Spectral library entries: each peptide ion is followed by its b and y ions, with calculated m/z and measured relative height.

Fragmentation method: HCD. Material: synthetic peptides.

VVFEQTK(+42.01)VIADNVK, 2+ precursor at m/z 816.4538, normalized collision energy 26
147.113	28	y1
199.144	74	b2
246.181	7	y2
346.213	31	b3
360.224	12	y3
475.255	56	b4
546.288	83	y5
579.330	12	y10++
603.314	13	b5
659.372	84	y6
717.385	62	y12++
758.441	100	y7
874.467	26	b7
928.546	58	y8
973.535	9	b8
1029.594	96	y9
1086.619	12	b9
1157.652	68	y10
1286.695	51	y11
1433.763	80	y12

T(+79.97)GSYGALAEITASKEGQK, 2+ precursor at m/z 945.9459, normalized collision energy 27
147.113	11	y1
326.075	14	b3
332.193	17	y3
461.235	21	y4
589.330	16	y5
637.851	12	y12++
676.362	38	y6
701.880	27	y14++
747.400	29	y7
783.412	70	y15++
826.928	12	y16++
848.447	70	y8
855.439	38	y17++
961.531	54	y9
1090.574	65	y10
1161.611	100	y11
1274.695	53	y12
1345.732	15	y13
1402.754	30	y14

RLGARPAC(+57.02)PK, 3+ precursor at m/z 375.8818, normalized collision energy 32
147.113	18	y1
244.166	30	y2
270.192	6	b2
277.680	26	b5++
286.647	5	y5++
327.214	9	b3
361.725	100	b7++
398.251	11	b4
404.196	5	y3
441.740	82	b8++
475.233	6	y4
485.269	5	y9++
490.266	8	b9++
572.286	13	y5
856.446	5	y8